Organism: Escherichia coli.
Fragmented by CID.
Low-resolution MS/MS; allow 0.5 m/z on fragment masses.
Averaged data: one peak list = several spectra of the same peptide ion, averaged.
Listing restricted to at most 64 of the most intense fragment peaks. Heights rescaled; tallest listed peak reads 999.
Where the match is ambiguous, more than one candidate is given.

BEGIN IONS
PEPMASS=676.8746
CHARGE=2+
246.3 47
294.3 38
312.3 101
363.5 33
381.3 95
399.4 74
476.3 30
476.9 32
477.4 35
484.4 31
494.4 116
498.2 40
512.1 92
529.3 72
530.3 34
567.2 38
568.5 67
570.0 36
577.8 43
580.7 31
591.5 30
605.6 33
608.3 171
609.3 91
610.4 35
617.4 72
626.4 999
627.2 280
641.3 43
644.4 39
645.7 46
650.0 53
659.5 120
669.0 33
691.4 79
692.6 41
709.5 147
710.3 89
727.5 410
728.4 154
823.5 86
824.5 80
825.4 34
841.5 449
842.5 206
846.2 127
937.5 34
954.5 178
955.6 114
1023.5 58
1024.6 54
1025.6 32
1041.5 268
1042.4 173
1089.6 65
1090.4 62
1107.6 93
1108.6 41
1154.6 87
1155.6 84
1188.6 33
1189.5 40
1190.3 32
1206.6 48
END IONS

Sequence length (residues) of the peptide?
Its length is 13 residues.

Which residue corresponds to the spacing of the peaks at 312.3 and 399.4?
Delta = 87.1; match: serine (S) (residue mass 87.0).

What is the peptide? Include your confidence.
TPLSLNTPPGEVK
Conf.: very high, 99%
Other contenders: none close

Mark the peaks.
626.4 (y6 or b6), 841.5 (y8), 727.5 (y7), 1041.5 (y10), 842.5 (y8 isotope), 954.5 (y9), 1042.4 (y10 isotope), 608.3 (b6-H2O or y6-H2O), 728.4 (y7 isotope), 709.5 (b7-H2O or y7-H2O), 494.4 (b5-H2O), 955.6 (y9 isotope), 312.3 (b3), 381.3 (b4-H2O), 1107.6 (b11), 1154.6 (y11), 823.5 (y8-H2O), 399.4 (b4), 529.3 (y5), 1089.6 (b11-H2O), 1023.5 (y10-H2O), 1206.6 (b12), 246.3 (y2), 1108.6 (b11 isotope), 294.3 (b3-H2O), 530.3 (y5 isotope), 937.5 (y9-NH3), 1188.6 (b12-H2O), 484.4 (a5)

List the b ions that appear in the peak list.
b3, b4, b11 and b12.

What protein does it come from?
Phytase AppA (appA, P07102), residues 386 to 398.